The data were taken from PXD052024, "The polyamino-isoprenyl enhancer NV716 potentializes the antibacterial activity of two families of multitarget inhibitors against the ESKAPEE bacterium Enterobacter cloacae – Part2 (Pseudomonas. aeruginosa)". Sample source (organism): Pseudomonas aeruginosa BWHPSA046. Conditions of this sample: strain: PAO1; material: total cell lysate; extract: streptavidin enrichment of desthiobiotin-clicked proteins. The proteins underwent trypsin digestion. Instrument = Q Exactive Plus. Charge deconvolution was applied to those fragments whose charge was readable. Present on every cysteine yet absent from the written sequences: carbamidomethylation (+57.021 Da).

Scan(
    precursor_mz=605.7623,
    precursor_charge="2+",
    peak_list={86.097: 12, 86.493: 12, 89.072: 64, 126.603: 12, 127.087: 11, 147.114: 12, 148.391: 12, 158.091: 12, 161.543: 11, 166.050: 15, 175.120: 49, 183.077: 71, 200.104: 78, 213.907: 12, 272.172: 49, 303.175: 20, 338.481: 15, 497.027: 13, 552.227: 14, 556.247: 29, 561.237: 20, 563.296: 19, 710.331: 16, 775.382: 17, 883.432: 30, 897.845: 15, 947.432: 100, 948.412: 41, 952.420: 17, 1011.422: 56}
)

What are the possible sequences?
#1 AQGDEM(ox)LM(ox)QR	99%

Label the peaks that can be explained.
86.097: immonium L/I, 158.091: y1-NH3, 175.120: y1, 183.077: b2-NH3, 200.104: b2, 303.175: y2, 561.237: y9-H2O(2+), 563.296: y4, 710.331: y5, 1011.422: y8

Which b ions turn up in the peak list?
b2.